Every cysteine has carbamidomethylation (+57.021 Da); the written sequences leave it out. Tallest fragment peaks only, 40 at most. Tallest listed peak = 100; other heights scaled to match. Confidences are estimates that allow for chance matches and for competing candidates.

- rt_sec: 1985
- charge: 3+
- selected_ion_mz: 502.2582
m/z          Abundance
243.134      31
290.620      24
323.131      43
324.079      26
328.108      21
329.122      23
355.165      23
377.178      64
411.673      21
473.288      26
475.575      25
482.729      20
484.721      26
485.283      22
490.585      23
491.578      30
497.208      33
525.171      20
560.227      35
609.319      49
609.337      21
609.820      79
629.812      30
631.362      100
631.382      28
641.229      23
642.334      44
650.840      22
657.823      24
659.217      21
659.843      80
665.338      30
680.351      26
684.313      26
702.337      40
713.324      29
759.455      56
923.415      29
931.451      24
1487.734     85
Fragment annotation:
* 609.319 = y10^2
* 631.362 = y5
* 650.840 = y11-H2O^2
* 659.843 = y11^2
* 759.455 = y6
Best match: WTTQDNKEIELK
Conf.: 90%
Monoisotopic mass: 1503.7569 Da | Precursor mass error: -2.8 ppm | Share of listed intensity explained: 22% | Bond coverage: 4 of 11 | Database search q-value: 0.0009

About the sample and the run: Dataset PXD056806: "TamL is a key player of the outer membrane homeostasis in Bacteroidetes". The biological material was derived from Flavobacterium johnsoniae. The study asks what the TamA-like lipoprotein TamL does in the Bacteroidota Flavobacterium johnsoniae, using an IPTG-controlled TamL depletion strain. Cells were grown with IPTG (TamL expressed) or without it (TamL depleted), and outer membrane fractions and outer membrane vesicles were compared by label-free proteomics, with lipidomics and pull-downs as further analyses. Experimental condition: medium: CYE medium. Proteolysis: trypsin. MS instrument: timsTOF Pro.